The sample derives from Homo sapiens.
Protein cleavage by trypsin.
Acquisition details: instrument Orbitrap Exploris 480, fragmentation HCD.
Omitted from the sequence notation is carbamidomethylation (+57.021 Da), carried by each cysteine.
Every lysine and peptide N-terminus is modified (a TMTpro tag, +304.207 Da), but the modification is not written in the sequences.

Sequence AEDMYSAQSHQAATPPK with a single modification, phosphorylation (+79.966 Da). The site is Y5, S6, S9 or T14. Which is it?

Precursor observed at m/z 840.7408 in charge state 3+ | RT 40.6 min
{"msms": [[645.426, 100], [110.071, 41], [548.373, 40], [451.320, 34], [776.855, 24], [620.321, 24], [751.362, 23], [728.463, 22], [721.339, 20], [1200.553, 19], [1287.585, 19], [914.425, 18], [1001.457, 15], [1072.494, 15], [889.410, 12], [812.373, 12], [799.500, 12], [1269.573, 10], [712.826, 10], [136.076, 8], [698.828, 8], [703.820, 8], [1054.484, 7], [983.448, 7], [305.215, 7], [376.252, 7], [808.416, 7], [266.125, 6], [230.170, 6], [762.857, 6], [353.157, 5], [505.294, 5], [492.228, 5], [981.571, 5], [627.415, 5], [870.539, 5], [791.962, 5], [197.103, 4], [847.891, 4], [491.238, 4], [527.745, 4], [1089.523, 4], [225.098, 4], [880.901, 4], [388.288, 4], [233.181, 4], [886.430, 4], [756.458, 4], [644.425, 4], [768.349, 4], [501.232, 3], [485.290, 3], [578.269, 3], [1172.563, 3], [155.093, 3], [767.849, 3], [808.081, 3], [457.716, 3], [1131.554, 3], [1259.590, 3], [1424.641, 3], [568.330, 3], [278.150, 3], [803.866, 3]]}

The modification lies on T14, hence AEDMYSAQSHQAAT(+79.97)PPK. On the basis of b11(2+) at 776.855, b12(2+) at 812.373 and b9 at 1287.585, the site that fits is T14, not S9. Putting the modification on T14 matches b11(2+) at 776.855, b8 at 1200.553 and b9 at 1287.585; putting it on S6 does not. Fits T14, not Y5: b11(2+) at 776.855, b8 at 1200.553 and b9 at 1287.585.

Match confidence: 0.99
Assignments: 451.320 (y1), 548.373 (y2), 645.426 (y3), 376.252 (b1), 505.294 (b2), 620.321 (b3), 751.362 (b4), 914.425 (b5), 1001.457 (b6), 1072.494 (b7), 1200.553 (b8), 1287.585 (b9), 1424.641 (b10), 712.826 (b10(2+)), 776.855 (b11(2+)), 812.373 (b12(2+)), 847.891 (b13(2+)), 627.415 (y3-H2O), 728.463 (y4-H3PO4), 799.500 (y5-H3PO4), 870.539 (y6-H3PO4), 568.330 (y8-H3PO4(2+)), 983.448 (b6-H2O), 1054.484 (b7-H2O), 1269.573 (b9-H2O), 703.820 (b10-H2O(2+)), 767.849 (b11-H2O(2+)), 768.349 (b11-NH3(2+)), 803.866 (b12-NH3(2+)), 889.410 (b14-H3PO4(2+)), 886.430 (a5), 1172.563 (a8), 1259.590 (a9), 808.081 (precursor-H3PO4(3+)), 197.103 (int. SH-CO), 225.098 (int. SH), 266.125 (int. HQ), 353.157 (int. QSH), 110.071 (immonium H), 136.076 (immonium Y), 305.215 (whole tag), 808.416 (precursor-H3PO4(3+) isotope)